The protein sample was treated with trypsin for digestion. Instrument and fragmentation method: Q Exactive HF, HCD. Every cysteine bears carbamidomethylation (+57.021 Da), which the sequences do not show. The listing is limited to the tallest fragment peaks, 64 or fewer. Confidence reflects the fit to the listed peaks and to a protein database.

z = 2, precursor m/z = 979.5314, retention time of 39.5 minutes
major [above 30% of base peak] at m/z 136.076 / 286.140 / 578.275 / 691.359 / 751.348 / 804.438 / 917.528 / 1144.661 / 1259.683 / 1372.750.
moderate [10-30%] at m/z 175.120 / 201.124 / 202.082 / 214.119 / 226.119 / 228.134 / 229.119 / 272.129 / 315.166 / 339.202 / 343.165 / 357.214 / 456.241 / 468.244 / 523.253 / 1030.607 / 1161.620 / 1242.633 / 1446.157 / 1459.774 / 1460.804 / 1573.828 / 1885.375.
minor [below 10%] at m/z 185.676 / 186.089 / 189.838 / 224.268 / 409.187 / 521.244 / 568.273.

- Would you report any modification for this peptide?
  Yes, record deamidation on N8.

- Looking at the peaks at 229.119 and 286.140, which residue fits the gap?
  The interval measures 57.021 and matches glycine (G), residue mass 57.021.

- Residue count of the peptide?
  The peptide has 18 residues.

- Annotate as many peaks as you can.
  y1 175.120 | a2 201.124 | int. NS 202.082 | int. VN 214.119 | int. NI 228.134 | b2 229.119 | b3 286.140 | int. NSL 315.166 | y4 521.244 | b6-H2O 568.273 | y5 578.275 | y6 691.359 | y7 804.438 | y8 917.528 | y9 1030.607 | y10 1144.661 | y11-NH3 1242.633 | y11 1259.683 | y12 1372.750 | y13 1459.774 | y14 1573.828

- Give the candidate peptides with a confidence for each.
  - IDGVNSLN[+0.9840]NILLIGMTNR, 90%

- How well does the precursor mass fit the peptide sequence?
  +9.2 ppm, based on a calculated m/z of 979.5224.

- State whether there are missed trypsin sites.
  No missed sites.

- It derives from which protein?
  Vesicle-fusing ATPase (PF3D7_0303000, O77313), residues 393 to 410.

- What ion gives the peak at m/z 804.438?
  m/z: 804.438 | Ion: y7 | Description: the last 7 residues (LIGMTNR), charge 1+